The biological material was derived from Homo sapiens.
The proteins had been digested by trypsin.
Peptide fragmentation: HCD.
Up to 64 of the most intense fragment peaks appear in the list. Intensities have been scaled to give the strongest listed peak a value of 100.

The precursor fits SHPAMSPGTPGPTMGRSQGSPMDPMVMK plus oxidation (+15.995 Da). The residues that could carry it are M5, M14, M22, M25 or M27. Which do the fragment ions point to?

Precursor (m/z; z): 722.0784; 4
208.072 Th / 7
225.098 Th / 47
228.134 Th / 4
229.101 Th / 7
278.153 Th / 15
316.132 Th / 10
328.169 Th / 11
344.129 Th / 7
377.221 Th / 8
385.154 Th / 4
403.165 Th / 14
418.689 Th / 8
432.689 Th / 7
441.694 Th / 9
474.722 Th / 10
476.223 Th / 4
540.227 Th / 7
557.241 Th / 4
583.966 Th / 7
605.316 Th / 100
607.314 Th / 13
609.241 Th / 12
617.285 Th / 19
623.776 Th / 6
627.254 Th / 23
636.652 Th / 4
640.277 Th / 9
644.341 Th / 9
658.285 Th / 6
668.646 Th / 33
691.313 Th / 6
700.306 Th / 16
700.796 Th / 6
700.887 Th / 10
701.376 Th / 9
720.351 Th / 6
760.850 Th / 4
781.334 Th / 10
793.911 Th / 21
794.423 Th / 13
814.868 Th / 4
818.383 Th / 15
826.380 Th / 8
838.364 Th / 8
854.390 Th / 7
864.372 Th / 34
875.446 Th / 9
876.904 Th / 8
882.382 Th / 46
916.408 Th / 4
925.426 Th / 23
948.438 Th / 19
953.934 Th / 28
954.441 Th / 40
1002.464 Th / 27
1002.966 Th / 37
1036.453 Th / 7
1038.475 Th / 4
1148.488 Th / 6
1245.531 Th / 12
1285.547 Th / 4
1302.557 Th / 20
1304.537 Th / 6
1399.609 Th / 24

M5 accounts for y19 3+ at 668.646, b9 at 882.382 and y18 2+ at 953.934, which M14 cannot do. The evidence from y19 3+ at 668.646, b9 at 882.382 and y18 2+ at 953.934 fits M5 and not M22. The evidence from y5 at 605.316, y19 3+ at 668.646 and b9 at 882.382 fits M5 and not M25. The residue carrying it is M5: SHPAM(+15.99)SPGTPGPTMGRSQGSPMDPMVMK.

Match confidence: 0.99
Peak identities: 605.316 y5, 225.098 b2, 882.382 b9, 954.441 y18 2+ isotope, 1002.966 y19 2+ isotope, 864.372 b9-H2O, 668.646 y19 3+, 953.934 y18 2+, 1002.464 y19 2+, 1399.609 y27 2+, 925.426 y17 2+, 627.254 b6, 617.285 y17 3+, 948.438 y8, 818.383 b9-CH4SO, 278.153 y2, 403.165 int. PAM(+15.99)S, 609.241 b6-H2O, 328.169 int. PMV, 781.334 b8, 474.722 y8 2+, 316.132 int. PAM(+15.99), 441.694 b9 2+, 826.380 y15 2+, 377.221 y3, 876.904 y16 2+, 1036.453 b11, 229.101 int. PM, 854.390 a9, 344.129 int. PMD, 540.227 b5, 432.689 b9-H2O 2+, 720.351 y6, 916.408 y17-H2O 2+, 476.223 b5-CH4SO, 760.850 y14 2+, 557.241 int. PAM(+15.99)SPG